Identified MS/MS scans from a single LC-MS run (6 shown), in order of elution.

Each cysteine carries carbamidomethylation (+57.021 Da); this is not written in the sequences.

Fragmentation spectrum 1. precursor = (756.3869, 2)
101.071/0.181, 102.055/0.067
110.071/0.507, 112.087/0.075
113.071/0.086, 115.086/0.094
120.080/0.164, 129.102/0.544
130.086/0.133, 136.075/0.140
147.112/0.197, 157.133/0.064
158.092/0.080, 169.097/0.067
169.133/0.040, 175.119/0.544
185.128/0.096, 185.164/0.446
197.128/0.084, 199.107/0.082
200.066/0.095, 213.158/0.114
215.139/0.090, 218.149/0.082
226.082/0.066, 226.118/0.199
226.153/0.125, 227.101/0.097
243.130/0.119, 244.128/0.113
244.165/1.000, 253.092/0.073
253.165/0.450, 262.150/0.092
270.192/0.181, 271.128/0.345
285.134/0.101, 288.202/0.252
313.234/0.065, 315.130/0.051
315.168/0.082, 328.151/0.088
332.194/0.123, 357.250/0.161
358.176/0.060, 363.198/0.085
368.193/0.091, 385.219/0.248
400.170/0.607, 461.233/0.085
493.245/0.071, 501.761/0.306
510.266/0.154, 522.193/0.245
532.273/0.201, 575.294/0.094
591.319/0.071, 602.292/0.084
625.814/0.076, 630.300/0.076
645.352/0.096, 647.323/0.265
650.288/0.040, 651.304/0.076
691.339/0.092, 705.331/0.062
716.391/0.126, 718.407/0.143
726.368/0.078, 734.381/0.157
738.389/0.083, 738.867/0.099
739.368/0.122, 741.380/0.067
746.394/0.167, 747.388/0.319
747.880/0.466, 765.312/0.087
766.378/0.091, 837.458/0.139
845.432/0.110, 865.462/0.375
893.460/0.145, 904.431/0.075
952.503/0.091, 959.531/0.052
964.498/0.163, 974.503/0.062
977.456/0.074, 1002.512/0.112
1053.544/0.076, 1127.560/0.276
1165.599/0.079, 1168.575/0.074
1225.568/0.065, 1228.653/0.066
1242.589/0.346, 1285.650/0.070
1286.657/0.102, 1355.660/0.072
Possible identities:
1. IRDYAFVHFTSR	secure
What each peak is: immonium H (110.071) | immonium R-NH3 (112.087) | immonium F (120.080) | immonium Y (136.075) | y1-NH3 (158.092) | y1 (175.119) | b2-NH3 (253.165) | y2 (262.150) | b2 (270.192) | HF internal (285.134) | y3 (363.198) | b3-NH3 (368.193) | b3 (385.219) | b8²⁺ (501.761) | y4 (510.266) | b9²⁺ (575.294) | b5-NH3 (602.292) | b10²⁺ (625.814) | y5-NH3 (630.300) | y5 (647.323) | y11-NH3²⁺ (691.339) | y6 (746.394) | precursor-H2O²⁺ (747.388) | precursor-NH3²⁺ (747.880) | a7 (837.458) | b7 (865.462) | y7 (893.460) | y8 (964.498) | b8 (1002.512) | y9 (1127.560) | y10-NH3 (1225.568) | y10 (1242.589)

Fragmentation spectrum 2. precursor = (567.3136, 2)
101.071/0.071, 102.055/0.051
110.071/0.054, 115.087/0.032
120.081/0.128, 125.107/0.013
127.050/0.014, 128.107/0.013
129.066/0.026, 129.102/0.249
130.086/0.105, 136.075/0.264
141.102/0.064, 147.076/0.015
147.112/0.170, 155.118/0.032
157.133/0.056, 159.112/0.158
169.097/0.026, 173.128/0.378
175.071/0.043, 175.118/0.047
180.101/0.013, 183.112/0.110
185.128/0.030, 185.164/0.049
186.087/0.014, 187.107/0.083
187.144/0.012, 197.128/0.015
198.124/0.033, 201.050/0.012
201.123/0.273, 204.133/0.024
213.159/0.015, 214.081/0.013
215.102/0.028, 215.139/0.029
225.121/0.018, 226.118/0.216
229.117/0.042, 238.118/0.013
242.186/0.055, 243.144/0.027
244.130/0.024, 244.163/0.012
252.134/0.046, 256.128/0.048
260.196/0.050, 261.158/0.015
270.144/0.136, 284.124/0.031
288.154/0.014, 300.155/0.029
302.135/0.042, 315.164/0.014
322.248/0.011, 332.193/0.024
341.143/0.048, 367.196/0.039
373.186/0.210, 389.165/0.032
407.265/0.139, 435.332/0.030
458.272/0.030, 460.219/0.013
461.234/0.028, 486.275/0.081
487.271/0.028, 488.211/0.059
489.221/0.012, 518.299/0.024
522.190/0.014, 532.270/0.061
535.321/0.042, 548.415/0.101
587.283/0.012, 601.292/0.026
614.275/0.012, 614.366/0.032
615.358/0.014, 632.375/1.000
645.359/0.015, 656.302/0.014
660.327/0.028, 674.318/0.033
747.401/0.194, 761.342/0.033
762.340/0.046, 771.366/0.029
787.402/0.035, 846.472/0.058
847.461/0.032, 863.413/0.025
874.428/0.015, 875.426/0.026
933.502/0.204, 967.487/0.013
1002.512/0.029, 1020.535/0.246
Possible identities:
1. ISSVDPQFLK	secure
What each peak is: immonium Q (101.071) | immonium F (120.081) | y1-H2O (129.102) | y1-NH3 (130.086) | SS-CO internal (147.076) | y1 (147.112) | SV-CO internal (159.112) | SV-H2O internal (169.097) | a2 (173.128) | SS internal (175.071) | b2-H2O (183.112) | SV internal (187.107) | PQ-CO internal (198.124) | b2 (201.123) | VD internal (215.102) | PQ internal (226.118) | y2-H2O (242.186) | y2 (260.196) | FL internal (261.158) | b3-H2O (270.144) | SVD-H2O internal (284.124) | b3 (288.154) | SVD internal (302.135) | DPQ internal (341.143) | PQF internal (373.186) | SSVD internal (389.165) | y3 (407.265) | DPQF internal (488.211) | y4-NH3 (518.299) | y4 (535.321) | y5 (632.375) | y6 (747.401) | y7 (846.472) | b8 (874.428) | y8 (933.502) | y9 (1020.535)

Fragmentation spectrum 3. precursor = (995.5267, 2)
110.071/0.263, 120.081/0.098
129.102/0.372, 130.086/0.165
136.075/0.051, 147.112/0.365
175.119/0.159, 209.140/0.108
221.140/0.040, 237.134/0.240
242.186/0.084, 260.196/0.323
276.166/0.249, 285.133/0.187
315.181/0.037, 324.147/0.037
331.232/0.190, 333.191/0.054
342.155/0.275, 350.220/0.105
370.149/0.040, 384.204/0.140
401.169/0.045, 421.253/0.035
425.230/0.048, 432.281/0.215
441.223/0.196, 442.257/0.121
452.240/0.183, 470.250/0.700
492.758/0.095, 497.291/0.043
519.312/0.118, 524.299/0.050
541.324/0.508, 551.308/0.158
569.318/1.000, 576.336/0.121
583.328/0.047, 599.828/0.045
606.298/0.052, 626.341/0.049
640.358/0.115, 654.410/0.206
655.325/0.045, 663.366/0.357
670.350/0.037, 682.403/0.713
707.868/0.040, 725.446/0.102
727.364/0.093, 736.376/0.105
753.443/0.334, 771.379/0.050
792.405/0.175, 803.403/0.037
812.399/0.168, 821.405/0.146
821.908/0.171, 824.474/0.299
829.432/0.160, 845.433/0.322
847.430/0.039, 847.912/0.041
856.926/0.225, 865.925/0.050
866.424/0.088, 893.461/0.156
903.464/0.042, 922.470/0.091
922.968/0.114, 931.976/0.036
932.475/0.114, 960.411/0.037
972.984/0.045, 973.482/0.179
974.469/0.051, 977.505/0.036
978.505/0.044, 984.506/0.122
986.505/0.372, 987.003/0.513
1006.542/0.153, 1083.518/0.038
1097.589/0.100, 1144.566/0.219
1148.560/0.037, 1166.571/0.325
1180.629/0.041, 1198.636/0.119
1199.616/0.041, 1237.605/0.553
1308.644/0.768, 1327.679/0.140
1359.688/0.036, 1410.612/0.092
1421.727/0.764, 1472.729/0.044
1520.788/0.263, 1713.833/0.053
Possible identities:
1. KGFHVIAACLTESGSTALK	secure
What each peak is: immonium H (110.071) | immonium F (120.081) | y1-H2O (129.102) | y1-NH3 (130.086) | y1 (147.112) | HV-CO internal (209.140) | HV internal (237.134) | y2-H2O (242.186) | y2 (260.196) | FH internal (285.133) | b3-H2O (315.181) | y3 (331.232) | b3 (333.191) | GFH internal (342.155) | HVI internal (350.220) | FHV internal (384.204) | HVIA internal (421.253) | y4 (432.281) | GFHV internal (441.223) | a4 (442.257) | b4-H2O (452.240) | b4 (470.250) | b9²⁺ (492.758) | y5 (519.312) | a5 (541.324) | b5-H2O (551.308) | b5 (569.318) | y6 (576.336) | b11²⁺ (599.828) | a6 (654.410) | y7 (663.366) | b6 (682.403) | a7 (725.446) | b14-H2O²⁺ (727.364) | b14²⁺ (736.376) | b7 (753.443) | b15-NH3²⁺ (771.379) | y8 (792.405) | b16-H2O²⁺ (821.405) | b16-H2O²⁺ 13C (821.908) | b8 (824.474) | y16²⁺ (829.432) | b17-H2O²⁺ (856.926) | b17²⁺ (865.925) | b17²⁺ 13C (866.424) | y9 (893.461) | b18²⁺ (922.470) | y18-NH3²⁺ (922.968) | b9 (984.506) | precursor-NH3²⁺ (987.003) | y10 (1006.542) | b10 (1097.589) | y11-H2O (1148.560) | y11 (1166.571) | b11-H2O (1180.629) | b11 (1198.636) | y12 (1237.605) | y13 (1308.644) | b12 (1327.679) | y14 (1421.727) | y15 (1520.788) | b17-NH3 (1713.833)

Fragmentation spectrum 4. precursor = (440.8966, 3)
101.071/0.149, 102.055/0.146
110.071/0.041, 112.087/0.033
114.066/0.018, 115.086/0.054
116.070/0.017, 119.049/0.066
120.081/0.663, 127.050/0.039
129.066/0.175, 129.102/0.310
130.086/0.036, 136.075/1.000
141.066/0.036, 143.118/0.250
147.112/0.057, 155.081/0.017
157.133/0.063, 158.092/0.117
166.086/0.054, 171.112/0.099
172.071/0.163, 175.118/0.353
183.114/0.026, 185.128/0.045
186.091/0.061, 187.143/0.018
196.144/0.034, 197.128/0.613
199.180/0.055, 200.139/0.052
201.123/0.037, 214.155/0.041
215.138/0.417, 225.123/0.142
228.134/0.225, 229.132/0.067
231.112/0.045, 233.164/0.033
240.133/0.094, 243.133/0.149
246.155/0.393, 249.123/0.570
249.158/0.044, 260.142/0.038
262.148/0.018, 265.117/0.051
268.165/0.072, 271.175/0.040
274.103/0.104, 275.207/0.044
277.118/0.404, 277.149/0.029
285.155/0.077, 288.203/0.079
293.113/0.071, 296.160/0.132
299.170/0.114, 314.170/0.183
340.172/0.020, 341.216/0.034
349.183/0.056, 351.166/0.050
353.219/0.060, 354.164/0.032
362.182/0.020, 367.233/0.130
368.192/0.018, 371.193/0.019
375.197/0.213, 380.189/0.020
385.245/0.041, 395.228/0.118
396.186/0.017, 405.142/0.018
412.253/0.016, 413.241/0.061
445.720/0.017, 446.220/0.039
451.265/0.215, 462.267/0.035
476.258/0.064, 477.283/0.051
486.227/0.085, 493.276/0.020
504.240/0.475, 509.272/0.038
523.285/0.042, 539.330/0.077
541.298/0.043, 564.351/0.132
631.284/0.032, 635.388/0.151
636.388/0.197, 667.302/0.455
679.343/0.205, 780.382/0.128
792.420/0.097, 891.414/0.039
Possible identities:
1. ELAVQIYEEAR	secure
What each peak is: immonium Q (101.071) | a1 (102.055) | immonium R-NH3 (112.087) | immonium Y (136.075) | y1-NH3 (158.092) | y1 (175.118) | a2 (215.138) | b2-H2O (225.123) | y2-NH3 (229.132) | b2 (243.133) | y2 (246.155) | b3-H2O (296.160) | AVQ internal (299.170) | b3 (314.170) | VQI internal (341.216) | y3 (375.197) | a4 (385.245) | b4-H2O (395.228) | LAVQ internal (412.253) | b4 (413.241) | y7-H2O²⁺ (445.720) | y4-H2O (486.227) | y4 (504.240) | b5-H2O (523.285) | b5 (541.298) | y5 (667.302) | y6 (780.382) | y7-NH3 (891.414)

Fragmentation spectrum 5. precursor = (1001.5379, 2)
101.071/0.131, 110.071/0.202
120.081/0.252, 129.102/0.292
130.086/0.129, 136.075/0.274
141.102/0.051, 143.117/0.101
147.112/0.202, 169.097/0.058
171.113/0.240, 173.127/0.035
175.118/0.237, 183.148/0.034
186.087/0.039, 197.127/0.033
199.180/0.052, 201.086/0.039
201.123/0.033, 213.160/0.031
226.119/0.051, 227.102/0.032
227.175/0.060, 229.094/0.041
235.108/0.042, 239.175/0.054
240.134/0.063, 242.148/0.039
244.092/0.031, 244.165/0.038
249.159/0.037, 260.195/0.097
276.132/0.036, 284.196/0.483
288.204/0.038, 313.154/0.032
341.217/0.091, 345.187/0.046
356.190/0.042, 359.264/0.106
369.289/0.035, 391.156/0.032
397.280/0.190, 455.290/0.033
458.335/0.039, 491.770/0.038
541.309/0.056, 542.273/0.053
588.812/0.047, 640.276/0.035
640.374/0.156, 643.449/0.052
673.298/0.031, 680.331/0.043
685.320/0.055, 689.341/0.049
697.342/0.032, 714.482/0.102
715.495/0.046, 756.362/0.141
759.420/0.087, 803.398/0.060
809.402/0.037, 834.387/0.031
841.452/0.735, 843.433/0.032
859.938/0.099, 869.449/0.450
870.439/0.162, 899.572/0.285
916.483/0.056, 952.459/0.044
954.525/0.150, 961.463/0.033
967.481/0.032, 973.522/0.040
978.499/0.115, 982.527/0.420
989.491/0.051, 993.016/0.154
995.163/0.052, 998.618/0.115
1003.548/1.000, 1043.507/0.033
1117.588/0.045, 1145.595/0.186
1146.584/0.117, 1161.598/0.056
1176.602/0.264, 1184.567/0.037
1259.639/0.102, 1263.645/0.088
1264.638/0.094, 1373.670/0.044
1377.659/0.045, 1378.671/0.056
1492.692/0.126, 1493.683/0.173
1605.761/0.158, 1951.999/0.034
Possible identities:
1. AVLLLDNSPTHPNENVLR	secure
What each peak is: immonium H (110.071) | a2 (143.117) | b2 (171.113) | y1 (175.118) | b3 (284.196) | y2 (288.204) | b4 (397.280) | y10²⁺ (588.812) | y12-H2O²⁺ (680.331) | y12²⁺ (689.341) | y14²⁺ (803.398) | y7 (841.452) | y15²⁺ (859.938) | y16²⁺ (916.483) | y8 (978.499) | precursor-NH3²⁺ (993.016) | y10 (1176.602) | y11 (1263.645) | y11 13C (1264.638) | y13 (1492.692) | y13 13C (1493.683)

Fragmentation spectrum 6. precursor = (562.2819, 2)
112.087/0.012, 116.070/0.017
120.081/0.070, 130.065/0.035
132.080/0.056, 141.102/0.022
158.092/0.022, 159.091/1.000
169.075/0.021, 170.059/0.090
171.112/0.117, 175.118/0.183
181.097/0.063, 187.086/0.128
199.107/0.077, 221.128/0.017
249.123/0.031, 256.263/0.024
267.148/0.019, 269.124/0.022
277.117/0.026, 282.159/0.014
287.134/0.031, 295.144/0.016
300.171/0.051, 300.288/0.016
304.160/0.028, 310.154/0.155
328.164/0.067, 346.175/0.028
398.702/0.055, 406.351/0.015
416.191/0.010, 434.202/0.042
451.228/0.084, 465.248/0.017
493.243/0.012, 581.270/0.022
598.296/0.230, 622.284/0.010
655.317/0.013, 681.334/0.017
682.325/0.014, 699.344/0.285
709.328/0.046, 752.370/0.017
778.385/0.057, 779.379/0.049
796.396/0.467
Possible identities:
1. (ac)-VWPTFFER	secure
What each peak is: immonium R-NH3 (112.087) | immonium F (120.081) | y1-NH3 (158.092) | immonium W (159.091) | PT-CO internal (171.112) | y1 (175.118) | PT-H2O internal (181.097) | PT internal (199.107) | TF-CO internal (221.128) | TF internal (249.123) | FF-CO internal (267.148) | FE internal (277.117) | y2-NH3 (287.134) | FF internal (295.144) | a2 (300.171) | y2 (304.160) | b2-H2O (310.154) | b2 (328.164) | PTF internal (346.175) | y6²⁺ (398.702) | y3-NH3 (434.202) | y3 (451.228) | PTFF internal (493.243) | y4-NH3 (581.270) | y4 (598.296) | PTFFE internal (622.284) | b5-H2O (655.317) | y5-H2O (681.334) | y5 (699.344) | y6-H2O (778.385) | y6 (796.396)

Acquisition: Biological source: Homo sapiens. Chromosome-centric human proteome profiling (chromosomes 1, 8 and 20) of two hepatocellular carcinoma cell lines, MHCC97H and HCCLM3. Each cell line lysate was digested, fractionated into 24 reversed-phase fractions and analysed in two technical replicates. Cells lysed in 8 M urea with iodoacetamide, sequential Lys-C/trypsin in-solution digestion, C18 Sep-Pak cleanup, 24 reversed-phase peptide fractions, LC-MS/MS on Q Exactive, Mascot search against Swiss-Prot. The sample: run type: fraction series; strain: MHCC97H; material: cells; health: hepatocellular carcinoma; method: Q Exactive, data-dependent LC-MS/MS. The spectra were recorded with HCD fragmentation.